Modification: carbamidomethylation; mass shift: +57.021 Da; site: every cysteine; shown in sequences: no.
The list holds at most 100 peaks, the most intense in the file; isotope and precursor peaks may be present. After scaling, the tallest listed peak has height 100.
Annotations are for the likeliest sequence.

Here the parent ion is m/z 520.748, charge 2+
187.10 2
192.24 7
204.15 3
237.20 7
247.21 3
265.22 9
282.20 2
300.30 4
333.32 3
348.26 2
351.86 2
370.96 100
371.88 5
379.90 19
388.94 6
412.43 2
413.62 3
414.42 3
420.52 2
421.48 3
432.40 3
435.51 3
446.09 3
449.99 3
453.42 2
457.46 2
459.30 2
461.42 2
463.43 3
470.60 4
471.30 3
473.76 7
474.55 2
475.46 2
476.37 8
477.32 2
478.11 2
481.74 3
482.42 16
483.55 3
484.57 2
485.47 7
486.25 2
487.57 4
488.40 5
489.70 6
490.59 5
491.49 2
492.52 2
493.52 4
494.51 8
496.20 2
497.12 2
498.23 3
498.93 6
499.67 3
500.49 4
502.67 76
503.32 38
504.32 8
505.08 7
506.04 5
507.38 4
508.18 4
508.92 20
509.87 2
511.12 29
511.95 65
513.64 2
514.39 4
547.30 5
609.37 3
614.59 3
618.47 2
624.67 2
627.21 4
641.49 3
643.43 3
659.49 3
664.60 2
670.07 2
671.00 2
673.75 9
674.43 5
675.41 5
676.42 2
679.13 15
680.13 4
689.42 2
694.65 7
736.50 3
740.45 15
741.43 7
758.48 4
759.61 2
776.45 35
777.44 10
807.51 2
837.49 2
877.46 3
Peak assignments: 204.15 = y2, 333.32 = y3, 432.40 = y4, 547.30 = y5, 776.45 = y7, 265.22 = b2, 609.37 = b5, 837.49 = b7, 758.48 = y7-18, 379.90 = y7-18^2+, 247.21 = b2-18, 348.26 = b3-18, 476.37 = b4-18, 237.20 = a2, 511.95 = precursor-18^2+, 759.61 = y7-18 isotope, 777.44 = y7 isotope
ID: YTTQDVEGK
P(correct): 99%
Mods: none
Molecular formula: C44H69N11O18
Theoretical neutral mass: 1039.4822 Da
Bond coverage: 5 of 8
Precursor neutral mass: 1039.481 Da

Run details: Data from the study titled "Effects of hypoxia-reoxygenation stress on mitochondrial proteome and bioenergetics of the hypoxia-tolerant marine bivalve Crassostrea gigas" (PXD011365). The origin of the sample is Magallana gigas. Sample conditions: material: gill mitochondria; extract: phosphoprotein-enriched mitochondrial proteins. Digestion of the proteins employed trypsin. MS2 resolution: low (0.5 m/z tolerance).